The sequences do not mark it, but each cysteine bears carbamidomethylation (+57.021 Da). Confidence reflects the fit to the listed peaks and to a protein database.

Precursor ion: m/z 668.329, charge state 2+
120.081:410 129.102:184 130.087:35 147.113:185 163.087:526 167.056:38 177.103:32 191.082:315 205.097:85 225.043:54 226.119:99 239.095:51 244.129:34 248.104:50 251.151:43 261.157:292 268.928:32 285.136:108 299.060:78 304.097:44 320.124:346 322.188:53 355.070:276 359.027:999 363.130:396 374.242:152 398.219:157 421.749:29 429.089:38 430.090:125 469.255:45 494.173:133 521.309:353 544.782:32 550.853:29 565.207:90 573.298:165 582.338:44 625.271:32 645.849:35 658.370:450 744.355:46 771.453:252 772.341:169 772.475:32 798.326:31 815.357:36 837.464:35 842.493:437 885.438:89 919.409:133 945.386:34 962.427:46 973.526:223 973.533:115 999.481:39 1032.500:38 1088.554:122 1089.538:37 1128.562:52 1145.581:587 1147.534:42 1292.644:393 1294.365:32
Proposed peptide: YCPSGLHFNIK
Estimated probability: 85%
Not ruled out: YCPSGLHFINK (15%)
Intensity explained: 24%; Cleavages seen: 5 of 10; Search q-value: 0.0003; Observed mass: 1334.643 Da
Peak assignments, assuming the first:
120.081 410 immonium F
129.102 184 y1-18
130.087 35 y1-17
147.113 185 y1
163.087 526 none
167.056 38 none
177.103 32 none
191.082 315 none
205.097 85 none
225.043 54 none
226.119 99 none
239.095 51 none
244.129 34 none
248.104 50 none
251.151 43 none
261.157 292 none
268.928 32 none
285.136 108 none
299.060 78 none
304.097 44 none
320.124 346 none
322.188 53 none
355.070 276 none
359.027 999 none
363.130 396 none
374.242 152 y3
398.219 157 internal LHF
421.749 29 none
429.089 38 none
430.090 125 none
469.255 45 none
494.173 133 none
521.309 353 y4
544.782 32 none
550.853 29 none
565.207 90 b5
573.298 165 none
582.338 44 none
625.271 32 none
645.849 35 none
658.370 450 y5
744.355 46 none
771.453 252 y6
772.341 169 none
772.475 32 none
798.326 31 none
815.357 36 b7
837.464 35 none
842.493 437 none
885.438 89 none
919.409 133 none
945.386 34 none
962.427 46 b8
973.526 223 none
973.533 115 none
999.481 39 none
1032.500 38 none
1088.554 122 none
1089.538 37 none
1128.562 52 none
1145.581 587 none
1147.534 42 none
1292.644 393 none
1294.365 32 none

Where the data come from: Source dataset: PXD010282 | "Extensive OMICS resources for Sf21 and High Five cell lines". Species listed for the study: Spodoptera frugiperda and Trichoplusia ni. The sample: strain: High Five; material: cells; extract: tryptic peptides, high pH reversed-phase prefractionated; method: MaxQuant Andromeda peak list, HCD FTMS. The proteins had been digested by trypsin. Where isotope peaks gave a fragment's charge, it was converted to its singly charged m/z.